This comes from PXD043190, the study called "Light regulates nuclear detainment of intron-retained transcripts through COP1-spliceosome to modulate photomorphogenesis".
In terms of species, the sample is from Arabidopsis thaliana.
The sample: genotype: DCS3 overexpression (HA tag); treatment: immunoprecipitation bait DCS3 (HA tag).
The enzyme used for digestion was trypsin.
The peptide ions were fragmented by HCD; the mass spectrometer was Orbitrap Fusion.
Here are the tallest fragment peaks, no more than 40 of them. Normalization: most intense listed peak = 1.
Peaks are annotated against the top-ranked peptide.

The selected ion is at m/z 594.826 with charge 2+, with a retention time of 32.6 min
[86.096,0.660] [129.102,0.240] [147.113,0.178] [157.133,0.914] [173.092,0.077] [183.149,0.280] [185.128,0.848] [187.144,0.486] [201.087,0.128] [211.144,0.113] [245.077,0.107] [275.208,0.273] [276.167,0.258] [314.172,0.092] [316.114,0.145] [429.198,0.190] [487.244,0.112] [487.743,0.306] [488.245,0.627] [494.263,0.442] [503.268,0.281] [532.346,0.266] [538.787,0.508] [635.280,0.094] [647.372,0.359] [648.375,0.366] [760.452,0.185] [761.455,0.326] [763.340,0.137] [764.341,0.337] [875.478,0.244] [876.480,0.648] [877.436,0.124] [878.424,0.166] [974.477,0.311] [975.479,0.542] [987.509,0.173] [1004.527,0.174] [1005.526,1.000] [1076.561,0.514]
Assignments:
86.096	imm. L/I
129.102	y1-H2O
147.113	y1
157.133	a2
185.128	b2
275.208	y2
314.172	b3
316.114	int(AED)
429.198	b4
532.346	y5
647.372	y6
760.452	y7
875.478	y8
1004.527	y9
Proposed peptide: LAEDIDSAVKK [very strong, 99%]
Modified residues: none
Formula: C51H89N13O19
Neutral mass: 1187.637 Da
Residues whose order the peaks leave open: L1-A2, S7-V9